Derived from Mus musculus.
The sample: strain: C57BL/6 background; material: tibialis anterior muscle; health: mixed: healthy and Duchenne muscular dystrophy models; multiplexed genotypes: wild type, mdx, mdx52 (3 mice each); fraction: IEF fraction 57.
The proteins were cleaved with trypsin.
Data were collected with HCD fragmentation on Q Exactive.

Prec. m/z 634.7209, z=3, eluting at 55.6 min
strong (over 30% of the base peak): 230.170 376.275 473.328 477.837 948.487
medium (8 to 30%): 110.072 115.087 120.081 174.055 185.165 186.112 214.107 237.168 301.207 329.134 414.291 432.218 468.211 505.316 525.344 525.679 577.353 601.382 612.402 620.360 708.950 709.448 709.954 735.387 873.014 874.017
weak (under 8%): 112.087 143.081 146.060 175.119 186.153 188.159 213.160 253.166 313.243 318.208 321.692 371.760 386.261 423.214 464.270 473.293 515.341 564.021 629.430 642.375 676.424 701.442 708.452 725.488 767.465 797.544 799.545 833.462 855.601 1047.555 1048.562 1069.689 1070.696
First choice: [TMT6plex]-LDFK[Succinyl]DVLLRPK[TMT6plex] [90%]
PTMs: a TMT 6/10/11-plex tag on the N-terminus, succinylation on K4 and a TMT 6/10/11-plex tag on K11; Elemental formula: C83[13C]8H150N18[15N]2O23; Calculated mass: 1901.1392 Da; Share of listed intensity explained: 52%; Cleavages seen: 7 of 10; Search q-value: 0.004
Fragment annotation: 112.087 Imm-R-NH3, 120.081 Imm-F, 185.165 int. VL-CO, 213.160 int. VL, 230.170 whole tag, 237.168 y2++, 371.760 y4++, 376.275 y1, 473.328 y2, 477.837 y6++, 577.353 a3, 612.402 y3-NH3, 629.430 y3, 725.488 y4-NH3, 833.462 b4, 855.601 y5, 948.487 b5, 1047.555 b6, 1048.562 b6 isotope, 1069.689 y7, 1070.696 y7 isotope